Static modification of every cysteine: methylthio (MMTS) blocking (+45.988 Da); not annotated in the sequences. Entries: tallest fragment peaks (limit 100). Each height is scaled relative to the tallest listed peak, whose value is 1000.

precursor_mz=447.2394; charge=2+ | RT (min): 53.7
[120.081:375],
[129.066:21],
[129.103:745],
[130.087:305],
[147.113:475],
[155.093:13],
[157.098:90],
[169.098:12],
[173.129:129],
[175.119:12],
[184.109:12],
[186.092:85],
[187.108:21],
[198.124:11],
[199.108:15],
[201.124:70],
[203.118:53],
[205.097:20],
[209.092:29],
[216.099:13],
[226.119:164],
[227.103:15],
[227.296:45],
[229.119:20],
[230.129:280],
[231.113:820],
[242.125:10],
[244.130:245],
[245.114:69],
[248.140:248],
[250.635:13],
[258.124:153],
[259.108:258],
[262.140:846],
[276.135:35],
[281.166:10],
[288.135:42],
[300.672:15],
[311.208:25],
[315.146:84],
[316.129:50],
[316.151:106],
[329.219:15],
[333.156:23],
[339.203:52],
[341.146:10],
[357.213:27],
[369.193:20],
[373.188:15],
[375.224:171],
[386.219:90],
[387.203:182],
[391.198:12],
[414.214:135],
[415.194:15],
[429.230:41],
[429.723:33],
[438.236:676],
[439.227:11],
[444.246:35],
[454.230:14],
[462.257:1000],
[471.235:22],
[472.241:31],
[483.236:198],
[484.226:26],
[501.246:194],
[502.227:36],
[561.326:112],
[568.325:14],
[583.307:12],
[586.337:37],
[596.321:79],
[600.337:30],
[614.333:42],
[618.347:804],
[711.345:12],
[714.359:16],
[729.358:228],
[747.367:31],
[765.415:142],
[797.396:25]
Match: QFGVSIDK [99%]
Chemical formula: C40H64N10O13
Share of listed intensity explained: 75%
Bonds covered: 7 of 7
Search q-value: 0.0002
Protein match: Oil body-associated protein 1A (OBAP1A, Q9ZVY7)
Protein's organism: Arabidopsis thaliana
Order not shown by the fragments: none
Interpreted peaks:
120.081 imm F
129.103 y1-18
130.087 y1-17
147.113 y1
157.098 int(GV)
169.098 int(VS-18)
173.129 int(SI-28)
187.108 int(VS)
201.124 int(SI)
205.097 int(FG)
229.119 int(ID)
244.130 y2-18
245.114 y2-17
248.140 a2
258.124 b2-18
259.108 b2-17
262.140 y2
276.135 b2
281.166 y5^2
300.672 y6-18^2
315.146 b3-18
316.129 b3-17
316.151 int(SID)
333.156 b3
357.213 y3-18
375.224 y3
391.198 int(FGVS)
414.214 b4-18
415.194 b4-17
438.236 p-18^2
444.246 y4-18
462.257 y4
501.246 b5-18
502.227 b5-17
561.326 y5
600.337 y6-18
614.333 b6-18
618.347 y6
729.358 b7-18
747.367 b7
765.415 y7

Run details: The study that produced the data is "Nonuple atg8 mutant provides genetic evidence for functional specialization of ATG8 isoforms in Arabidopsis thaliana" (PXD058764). The sample under study is from Arabidopsis thaliana. Sample details: strain: Col-0; material: seedlings, 7-day-old; extract: streptavidin pull-down of biotinylated proteins, on-bead trypsin digest. Digest: trypsin. Measured on Orbitrap Exploris 480 (HCD).